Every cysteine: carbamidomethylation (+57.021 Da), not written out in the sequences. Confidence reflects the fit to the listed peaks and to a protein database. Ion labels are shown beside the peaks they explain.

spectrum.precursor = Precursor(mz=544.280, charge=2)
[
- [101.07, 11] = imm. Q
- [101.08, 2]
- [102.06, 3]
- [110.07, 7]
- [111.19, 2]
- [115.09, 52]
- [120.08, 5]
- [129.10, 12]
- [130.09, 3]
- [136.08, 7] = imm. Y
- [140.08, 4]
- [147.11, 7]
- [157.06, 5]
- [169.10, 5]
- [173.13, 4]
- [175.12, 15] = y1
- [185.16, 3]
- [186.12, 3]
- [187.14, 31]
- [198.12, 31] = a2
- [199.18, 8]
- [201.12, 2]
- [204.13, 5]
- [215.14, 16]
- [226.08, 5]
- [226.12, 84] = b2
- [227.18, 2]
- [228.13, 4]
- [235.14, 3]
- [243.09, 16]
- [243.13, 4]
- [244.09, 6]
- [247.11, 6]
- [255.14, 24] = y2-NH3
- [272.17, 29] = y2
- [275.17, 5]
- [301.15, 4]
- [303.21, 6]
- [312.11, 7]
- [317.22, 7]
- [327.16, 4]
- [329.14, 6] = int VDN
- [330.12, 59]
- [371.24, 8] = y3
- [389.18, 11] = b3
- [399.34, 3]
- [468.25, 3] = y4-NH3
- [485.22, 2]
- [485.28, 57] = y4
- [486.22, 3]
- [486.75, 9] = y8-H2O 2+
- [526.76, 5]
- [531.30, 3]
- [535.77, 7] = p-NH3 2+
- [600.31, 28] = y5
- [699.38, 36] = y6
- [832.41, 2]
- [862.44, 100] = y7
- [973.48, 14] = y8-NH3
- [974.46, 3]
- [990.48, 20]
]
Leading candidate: PQYVDNVPR (99%)
Matched intensity: 57%
Observed mass: 1086.545 Da

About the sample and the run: In terms of species, the sample is from Saccharomycopsis capsularis. Recorded for this sample: strain: CBS5638; material: cells; treatment: sporulation; time: 24 days; medium: YM agar. Digestion protease: trypsin. For these measurements the instrument was Q Exactive. These are deconvoluted peaks, so an ion of higher charge, the precursor included, can appear at its 1+ m/z.